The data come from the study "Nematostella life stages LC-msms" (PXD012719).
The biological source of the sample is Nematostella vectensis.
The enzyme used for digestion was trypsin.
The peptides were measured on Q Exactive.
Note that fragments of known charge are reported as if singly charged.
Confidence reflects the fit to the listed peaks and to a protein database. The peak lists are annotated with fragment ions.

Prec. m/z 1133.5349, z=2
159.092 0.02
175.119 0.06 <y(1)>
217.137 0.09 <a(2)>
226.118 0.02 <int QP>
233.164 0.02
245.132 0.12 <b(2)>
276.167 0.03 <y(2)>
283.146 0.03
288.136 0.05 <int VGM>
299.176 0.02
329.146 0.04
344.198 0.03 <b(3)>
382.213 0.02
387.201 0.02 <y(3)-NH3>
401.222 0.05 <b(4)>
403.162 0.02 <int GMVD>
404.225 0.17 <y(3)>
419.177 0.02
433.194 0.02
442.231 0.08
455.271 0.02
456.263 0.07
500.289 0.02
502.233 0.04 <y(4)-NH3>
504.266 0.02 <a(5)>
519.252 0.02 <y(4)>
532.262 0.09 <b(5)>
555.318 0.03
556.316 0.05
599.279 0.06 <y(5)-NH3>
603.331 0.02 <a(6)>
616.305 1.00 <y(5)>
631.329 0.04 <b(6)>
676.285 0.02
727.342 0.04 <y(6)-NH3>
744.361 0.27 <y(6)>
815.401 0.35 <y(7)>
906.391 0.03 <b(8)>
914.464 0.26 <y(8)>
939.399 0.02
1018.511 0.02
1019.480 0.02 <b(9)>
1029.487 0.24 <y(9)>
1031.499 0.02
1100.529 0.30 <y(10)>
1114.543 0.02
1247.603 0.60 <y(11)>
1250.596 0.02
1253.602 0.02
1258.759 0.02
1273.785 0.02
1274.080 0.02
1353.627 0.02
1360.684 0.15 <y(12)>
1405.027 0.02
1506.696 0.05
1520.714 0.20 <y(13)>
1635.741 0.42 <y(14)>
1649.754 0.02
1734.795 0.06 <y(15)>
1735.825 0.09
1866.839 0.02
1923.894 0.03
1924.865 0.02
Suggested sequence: MLVGMVDC[Carbamidomethyl]IFADVAQPDQTR (prob. 99%)
Mods: carbamidomethylation on C8
Molecular formula: C96H156N26O31S3
Calculated monoisotopic mass: 2265.0592 Da
Mass error: -1.7 ppm
Matched intensity: 84%
Protein match: rRNA 2'-O-methyltransferase fibrillarin (NEMVEDRAFT_v1g186929, A7S8G2)
Protein positions: 203-222
Protein's organism: Nematostella vectensis
Order taken from the database: M1-L2